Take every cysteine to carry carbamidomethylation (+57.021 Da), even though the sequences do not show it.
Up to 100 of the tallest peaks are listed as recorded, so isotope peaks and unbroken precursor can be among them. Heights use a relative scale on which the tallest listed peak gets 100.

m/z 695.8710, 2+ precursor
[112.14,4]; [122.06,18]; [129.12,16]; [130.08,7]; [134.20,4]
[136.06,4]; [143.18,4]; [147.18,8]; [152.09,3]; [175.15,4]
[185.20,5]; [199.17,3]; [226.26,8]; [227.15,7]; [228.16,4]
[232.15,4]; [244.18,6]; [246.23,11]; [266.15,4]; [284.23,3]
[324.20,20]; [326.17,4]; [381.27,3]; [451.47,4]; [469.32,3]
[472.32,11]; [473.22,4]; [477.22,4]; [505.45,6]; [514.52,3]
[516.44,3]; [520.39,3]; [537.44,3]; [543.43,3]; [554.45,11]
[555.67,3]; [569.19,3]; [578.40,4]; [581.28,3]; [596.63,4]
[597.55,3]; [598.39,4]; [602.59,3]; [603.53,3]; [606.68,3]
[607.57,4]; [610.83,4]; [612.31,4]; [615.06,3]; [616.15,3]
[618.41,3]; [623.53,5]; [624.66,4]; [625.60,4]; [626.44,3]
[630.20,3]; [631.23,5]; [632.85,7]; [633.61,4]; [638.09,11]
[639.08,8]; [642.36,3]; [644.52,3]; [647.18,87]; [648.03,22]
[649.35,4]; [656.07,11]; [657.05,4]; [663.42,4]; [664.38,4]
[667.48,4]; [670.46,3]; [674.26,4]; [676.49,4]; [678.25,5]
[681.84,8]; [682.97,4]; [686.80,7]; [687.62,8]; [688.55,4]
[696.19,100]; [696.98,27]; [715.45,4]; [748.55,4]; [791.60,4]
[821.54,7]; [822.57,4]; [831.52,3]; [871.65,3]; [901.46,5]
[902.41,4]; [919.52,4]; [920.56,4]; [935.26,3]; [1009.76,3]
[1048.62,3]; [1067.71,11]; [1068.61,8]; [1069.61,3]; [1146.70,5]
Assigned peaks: 147.18 -> y1, 1048.62 -> y9, 920.56 -> b8, 129.12 -> y1-H2O, 326.17 -> b3-NH3, 1146.70 -> b11-H3PO4, 647.18 -> precursor-H3PO4++, 686.80 -> precursor-H2O++
Sequence: QDVAT[+79.9663]VLLLNPK
Posterior probability: 0.75
Runners-up: KGERGFPGYPGPK as its M+1 isotope (0.10)
Measured neutral mass: 1389.727 Da

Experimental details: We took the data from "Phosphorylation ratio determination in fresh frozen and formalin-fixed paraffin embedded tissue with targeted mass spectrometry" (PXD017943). Sample: Homo sapiens. Experimental condition: material: formalin-fixed paraffin-embedded brain tissue; clinical group: normal brain. The instrument used was Orbitrap Fusion Lumos. Fragment tolerance: 0.5 m/z.